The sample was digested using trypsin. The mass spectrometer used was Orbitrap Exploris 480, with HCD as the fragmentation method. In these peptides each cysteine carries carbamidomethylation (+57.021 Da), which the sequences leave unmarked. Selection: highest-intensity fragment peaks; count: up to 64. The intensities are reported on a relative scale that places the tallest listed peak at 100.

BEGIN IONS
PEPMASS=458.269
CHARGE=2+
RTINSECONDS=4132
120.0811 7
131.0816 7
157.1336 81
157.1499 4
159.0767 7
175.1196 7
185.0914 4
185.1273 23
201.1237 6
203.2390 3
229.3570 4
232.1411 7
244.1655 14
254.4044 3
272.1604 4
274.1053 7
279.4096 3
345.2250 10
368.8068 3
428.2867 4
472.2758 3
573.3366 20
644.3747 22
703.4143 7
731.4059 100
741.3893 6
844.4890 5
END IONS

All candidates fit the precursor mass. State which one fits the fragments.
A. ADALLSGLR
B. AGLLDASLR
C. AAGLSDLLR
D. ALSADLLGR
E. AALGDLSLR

D, that is, ALSADLLGR.

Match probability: 99%
Labelled peaks:
- 175.1196: y1
- 232.1411: y2
- 345.2250: y3
- 573.3366: y5
- 644.3747: y6
- 731.4059: y7
- 844.4890: y8
- 185.1273: b2
- 272.1604: b3
- 157.1336: a2
- 244.1655: a3
- 131.0816: SA-CO internal
- 159.0767: SA internal
- 201.1237: LS internal
- 274.1053: SAD internal